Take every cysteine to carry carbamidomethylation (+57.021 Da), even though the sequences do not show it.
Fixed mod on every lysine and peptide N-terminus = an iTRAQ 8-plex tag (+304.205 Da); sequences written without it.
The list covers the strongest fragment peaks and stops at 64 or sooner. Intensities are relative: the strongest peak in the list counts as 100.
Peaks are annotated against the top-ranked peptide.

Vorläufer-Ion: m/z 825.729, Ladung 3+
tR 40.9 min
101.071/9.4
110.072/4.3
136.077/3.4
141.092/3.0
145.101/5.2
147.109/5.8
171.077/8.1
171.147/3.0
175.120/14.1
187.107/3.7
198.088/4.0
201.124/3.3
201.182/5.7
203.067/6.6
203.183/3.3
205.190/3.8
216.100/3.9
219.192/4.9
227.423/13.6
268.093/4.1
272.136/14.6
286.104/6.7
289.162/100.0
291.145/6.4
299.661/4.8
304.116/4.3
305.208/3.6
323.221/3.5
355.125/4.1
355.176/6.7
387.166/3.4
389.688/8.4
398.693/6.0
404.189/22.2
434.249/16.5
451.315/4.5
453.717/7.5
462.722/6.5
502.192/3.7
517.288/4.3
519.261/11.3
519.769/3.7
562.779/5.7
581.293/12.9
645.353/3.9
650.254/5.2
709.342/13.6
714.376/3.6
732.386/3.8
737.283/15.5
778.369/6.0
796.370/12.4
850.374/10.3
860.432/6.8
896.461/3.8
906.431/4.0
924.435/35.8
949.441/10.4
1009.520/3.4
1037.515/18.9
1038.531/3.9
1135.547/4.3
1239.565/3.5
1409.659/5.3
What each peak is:
175.120 y1
289.162 y2
404.189 y3
650.254 y5
737.283 y6
850.374 y7
949.441 y8
1135.547 y10
434.249 b1
581.293 b2
709.342 b3
796.370 b4
924.435 b5
1037.515 b6
1239.565 b8
272.136 y2-NH3
387.166 y3-NH3
502.192 y4-NH3
517.288 b2-CH4SO
645.353 b3-CH4SO
732.386 b4-CH4SO
778.369 b4-H2O
906.431 b5-H2O
1409.659 b10-H2O
1009.520 a6
187.107 int. SV
201.124 int. IS
203.067 int. SD
101.071 imm. Q
Top hit: EM[Oxidation]QSQISDTSVVLSMDN[Deamidated]NR (confidence 98%)
Explained intensity: 66% | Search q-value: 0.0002 | Neutral mass: 2474.165 Da | Order taken from the database: S7-D8, S10-V11, M15-D16

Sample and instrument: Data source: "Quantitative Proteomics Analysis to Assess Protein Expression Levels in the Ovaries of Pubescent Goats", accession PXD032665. Derived from Capra hircus. The digesting enzyme was trypsin. Instrument for these spectra: Q Exactive HF.